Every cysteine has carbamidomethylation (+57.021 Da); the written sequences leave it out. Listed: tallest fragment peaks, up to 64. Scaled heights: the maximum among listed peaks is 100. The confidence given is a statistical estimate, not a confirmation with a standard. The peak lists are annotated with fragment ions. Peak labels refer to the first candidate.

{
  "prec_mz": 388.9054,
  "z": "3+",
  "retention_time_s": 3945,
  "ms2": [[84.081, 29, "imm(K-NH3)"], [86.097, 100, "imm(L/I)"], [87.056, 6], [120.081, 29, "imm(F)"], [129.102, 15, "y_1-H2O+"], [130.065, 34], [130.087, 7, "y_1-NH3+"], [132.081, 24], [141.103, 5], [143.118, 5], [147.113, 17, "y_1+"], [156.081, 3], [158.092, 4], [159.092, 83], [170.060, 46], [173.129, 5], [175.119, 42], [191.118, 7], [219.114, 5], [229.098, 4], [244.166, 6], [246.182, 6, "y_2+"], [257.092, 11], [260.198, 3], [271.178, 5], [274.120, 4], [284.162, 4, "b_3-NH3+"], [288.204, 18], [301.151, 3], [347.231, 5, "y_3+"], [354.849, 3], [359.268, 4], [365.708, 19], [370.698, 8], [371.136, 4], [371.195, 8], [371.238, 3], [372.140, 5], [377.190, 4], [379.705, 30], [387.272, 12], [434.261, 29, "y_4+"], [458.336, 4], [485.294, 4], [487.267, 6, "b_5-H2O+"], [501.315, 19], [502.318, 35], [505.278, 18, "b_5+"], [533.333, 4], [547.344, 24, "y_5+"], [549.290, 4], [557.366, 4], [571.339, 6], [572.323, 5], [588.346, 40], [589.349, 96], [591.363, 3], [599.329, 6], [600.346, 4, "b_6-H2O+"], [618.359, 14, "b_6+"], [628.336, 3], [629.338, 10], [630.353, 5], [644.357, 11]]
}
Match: KTAFGIISTVK, probability 0.99
PTMs: none; Molecular formula: C54H93N13O15; Calculated monoisotopic mass: 1163.6914 Da; Precursor error: +2.5 ppm; Explained intensity: 31%; Backbone bonds with an ion: 6 of 10; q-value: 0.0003; Protein: Ribonuclease P protein subunit p30 (RPP30, P78346); Residues: 236-246; Taxon: Homo sapiens; Order taken from the database: K1-G5

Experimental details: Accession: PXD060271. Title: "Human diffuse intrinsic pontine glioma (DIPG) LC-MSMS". Organism(s): Homo sapiens. Peptides were produced with trypsin as the protease. The spectra come from Q Exactive HF, and fragmentation was by HCD.